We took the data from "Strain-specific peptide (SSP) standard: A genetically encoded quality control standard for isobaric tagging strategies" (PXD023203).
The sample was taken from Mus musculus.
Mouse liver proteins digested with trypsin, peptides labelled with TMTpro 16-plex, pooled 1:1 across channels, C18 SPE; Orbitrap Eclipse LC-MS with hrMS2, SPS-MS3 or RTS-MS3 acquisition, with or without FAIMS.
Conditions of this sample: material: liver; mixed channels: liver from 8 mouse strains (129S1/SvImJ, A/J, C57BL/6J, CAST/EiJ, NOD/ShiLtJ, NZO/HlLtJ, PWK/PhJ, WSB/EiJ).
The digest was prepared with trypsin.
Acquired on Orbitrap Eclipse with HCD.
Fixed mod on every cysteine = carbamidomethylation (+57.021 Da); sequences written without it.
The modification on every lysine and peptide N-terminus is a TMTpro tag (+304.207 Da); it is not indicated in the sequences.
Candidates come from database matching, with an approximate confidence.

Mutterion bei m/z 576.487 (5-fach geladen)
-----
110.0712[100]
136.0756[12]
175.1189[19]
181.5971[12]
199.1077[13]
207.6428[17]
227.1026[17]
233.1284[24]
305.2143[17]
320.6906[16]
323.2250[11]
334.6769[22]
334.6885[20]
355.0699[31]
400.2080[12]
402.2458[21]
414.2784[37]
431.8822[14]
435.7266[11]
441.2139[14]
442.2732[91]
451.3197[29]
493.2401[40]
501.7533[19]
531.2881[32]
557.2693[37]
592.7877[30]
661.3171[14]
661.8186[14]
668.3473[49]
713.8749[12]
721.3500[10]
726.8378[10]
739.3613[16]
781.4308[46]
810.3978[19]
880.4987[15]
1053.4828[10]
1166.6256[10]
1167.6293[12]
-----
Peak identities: 175.1189 -> y1 +R | 402.2458 -> y3 +VQ | 531.2881 -> y4 +E | 668.3473 -> y5 +H | 334.6769 -> y5^2+ | 781.4308 -> y6 +I | 880.4987 -> y7 +V | 1166.6256 -> y10 +TNA | 713.8749 -> y12^2+ +PY | 442.2732 -> b1 +H | 334.6885 -> b3^2+ +PE | 400.2080 -> b4^2+ +M | 435.7266 -> b5^2+ +A | 493.2401 -> b6^2+ +D | 557.2693 -> b7^2+ +Q | 592.7877 -> b8^2+ +A | 661.3171 -> b9^2+ +H | 441.2139 -> b9^3+ | 726.8378 -> b10^2+ +M | 414.2784 -> a1 | 199.1077 -> internal-PE-28 | 227.1026 -> internal-PE | 110.0712 -> immonium H | 136.0756 -> immonium Y | 305.2143 -> whole tag | 661.8186 -> b9^2+ isotope | 1167.6293 -> y10 isotope
Peptide candidates: {"HPEMADQAHMPYTNAVIHEVQR": "99%"}
Calculated monoisotopic mass: 2877.3975 Da; Intensity explained: 76%; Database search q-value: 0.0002